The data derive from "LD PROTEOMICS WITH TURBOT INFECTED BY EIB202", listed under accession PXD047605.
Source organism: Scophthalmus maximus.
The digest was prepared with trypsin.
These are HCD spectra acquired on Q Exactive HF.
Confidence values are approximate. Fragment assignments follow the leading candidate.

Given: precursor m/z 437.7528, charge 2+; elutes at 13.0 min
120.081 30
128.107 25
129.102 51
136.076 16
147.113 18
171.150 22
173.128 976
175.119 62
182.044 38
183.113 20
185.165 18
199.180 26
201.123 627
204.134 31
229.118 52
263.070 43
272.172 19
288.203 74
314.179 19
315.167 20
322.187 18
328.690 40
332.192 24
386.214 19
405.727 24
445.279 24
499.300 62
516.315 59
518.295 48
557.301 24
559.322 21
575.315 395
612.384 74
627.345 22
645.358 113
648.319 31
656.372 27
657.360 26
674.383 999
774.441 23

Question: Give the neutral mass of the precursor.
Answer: M = (m/z − 1.00728) × 2 = 873.491 Da.

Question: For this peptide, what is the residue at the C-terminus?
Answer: It is arginine (R).

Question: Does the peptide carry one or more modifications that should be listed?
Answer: Modifications to report: none.

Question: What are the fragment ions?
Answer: y1 (175.119), y2 (288.203), y4 (518.295), y5 (575.315), y6 (674.383), b2 (201.123), y5-H2O (557.301), y6-H2O (656.372), y6-NH3 (657.360), y6-H2O^2+ (328.690), b2-H2O (183.113), a2 (173.128)

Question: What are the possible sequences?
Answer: {"TVVGTELR": "99%"}
Likely co-fragmented peptide: DLEAIQGK/2 at m/z 437.24, with y1 (147.113), y2 (204.134), b2 (229.118), y3 (332.192), y4 (445.279), y5 (516.315), y6 (645.358)